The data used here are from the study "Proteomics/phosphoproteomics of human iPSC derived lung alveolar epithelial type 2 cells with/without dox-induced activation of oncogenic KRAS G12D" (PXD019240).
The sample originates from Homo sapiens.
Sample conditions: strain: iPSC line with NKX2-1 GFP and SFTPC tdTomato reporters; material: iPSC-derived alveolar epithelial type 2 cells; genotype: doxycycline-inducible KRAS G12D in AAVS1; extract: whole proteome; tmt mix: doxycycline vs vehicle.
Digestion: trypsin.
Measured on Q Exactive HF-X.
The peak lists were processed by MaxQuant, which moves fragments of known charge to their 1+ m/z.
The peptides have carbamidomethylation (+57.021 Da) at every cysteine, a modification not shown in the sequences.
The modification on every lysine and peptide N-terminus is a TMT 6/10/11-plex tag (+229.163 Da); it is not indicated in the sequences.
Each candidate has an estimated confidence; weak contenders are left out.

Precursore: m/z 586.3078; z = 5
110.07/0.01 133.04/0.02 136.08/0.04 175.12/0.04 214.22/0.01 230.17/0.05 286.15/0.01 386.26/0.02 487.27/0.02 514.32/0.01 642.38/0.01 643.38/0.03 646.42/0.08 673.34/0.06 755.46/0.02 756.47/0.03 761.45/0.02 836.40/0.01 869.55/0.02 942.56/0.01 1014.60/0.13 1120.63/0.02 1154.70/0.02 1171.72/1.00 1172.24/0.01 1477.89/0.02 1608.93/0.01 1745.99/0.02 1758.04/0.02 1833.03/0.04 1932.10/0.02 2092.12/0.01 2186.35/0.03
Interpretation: EQADYCVSHMKPYVDGKGR, probability 99%
Theoretical neutral mass: 2926.5038 Da; Precursor mass error: -0.4 ppm; Matched intensity: 26%; From protein: Spectrin alpha chain, non-erythrocytic 1 (SPTAN1, Q13813); Location: 2436-2454; Organism: Homo sapiens; Neutral mass: 2926.503 Da
Peak annotations:
646.42  y(4)
673.34  b(4)
230.17  whole tag
175.12  y(1)
1833.03  y(12)
136.08  imm(Y)
1120.63  y(8)
1932.10  y(13)
761.45  y(5)
1745.99  y(11)
487.27  b(2)
133.04  imm(C(cam))
1477.89  y(9)
836.40  b(5)
110.07  imm(H)
1608.93  y(10)
2092.12  y(14)